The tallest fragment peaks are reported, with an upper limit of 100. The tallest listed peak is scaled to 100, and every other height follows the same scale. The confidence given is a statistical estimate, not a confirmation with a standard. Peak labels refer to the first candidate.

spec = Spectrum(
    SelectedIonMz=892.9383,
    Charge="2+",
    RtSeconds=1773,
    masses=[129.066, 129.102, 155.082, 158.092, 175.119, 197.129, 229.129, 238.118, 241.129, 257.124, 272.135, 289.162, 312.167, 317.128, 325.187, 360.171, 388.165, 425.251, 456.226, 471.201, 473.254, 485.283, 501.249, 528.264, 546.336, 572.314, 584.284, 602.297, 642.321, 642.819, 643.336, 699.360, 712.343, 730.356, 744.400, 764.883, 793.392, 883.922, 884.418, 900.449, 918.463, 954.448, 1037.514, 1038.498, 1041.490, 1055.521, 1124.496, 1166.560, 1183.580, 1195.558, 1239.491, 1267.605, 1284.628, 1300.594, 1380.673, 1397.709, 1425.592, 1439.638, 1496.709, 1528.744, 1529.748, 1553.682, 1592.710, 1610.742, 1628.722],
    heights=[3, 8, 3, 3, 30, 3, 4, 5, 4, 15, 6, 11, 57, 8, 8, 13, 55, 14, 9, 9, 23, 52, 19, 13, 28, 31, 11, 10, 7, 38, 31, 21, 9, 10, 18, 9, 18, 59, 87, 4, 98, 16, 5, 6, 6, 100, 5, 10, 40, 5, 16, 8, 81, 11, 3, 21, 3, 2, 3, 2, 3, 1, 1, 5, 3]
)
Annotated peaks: b2 (129.07), y1-NH3 (158.09), y1 (175.12), internal-PV (197.13), a4 (229.13), b4 (257.12), y2-NH3 (272.14), y2 (289.16), internal-GAGM (317.13), a5 (360.17), b5 (388.17), a6 (473.25), y4 (485.28), b6 (501.25), y10^2 (528.26), y5 (572.31), b7-H2O (584.28), b7 (602.30), y12^2 (642.82), y13^2 (699.36), b8-H2O (712.34), b8 (730.36), y7 (744.40), y14^2 (764.88), y15^2 (793.39), precursor-NH3^2 (884.42), y9-H2O (900.45), y9 (918.46), b10 (954.45), y10-H2O (1037.51), y10-NH3 (1038.50), y10 (1055.52), y11-NH3 (1166.56), y11 (1183.58), b13-H2O (1195.56), y12-NH3 (1267.61), y12 (1284.63), b14 (1300.59), y13 (1397.71), b16 (1496.71), y14 (1528.74), y14 M+1 (1529.75)
Best match: AGAGMITQHSSTASPVNR 99%
PTMs: none | Precursor mass error: -0.8 ppm | Intensity explained: 76% | Cleavages seen: 14 of 17 | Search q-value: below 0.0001 | Organism: Mus musculus | Measured neutral mass: 1783.862 Da | Residues the ladder does not order: A1-G2, T12-A13, P15-V16

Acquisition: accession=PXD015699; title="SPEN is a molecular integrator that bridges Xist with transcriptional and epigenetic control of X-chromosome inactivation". This sample is of Mus musculus origin. The sample: material: nuclear extract; extract: GFP-trap immunoprecipitate. The peptides result from digestion with trypsin. Acquired on Q Exactive HF-X with HCD.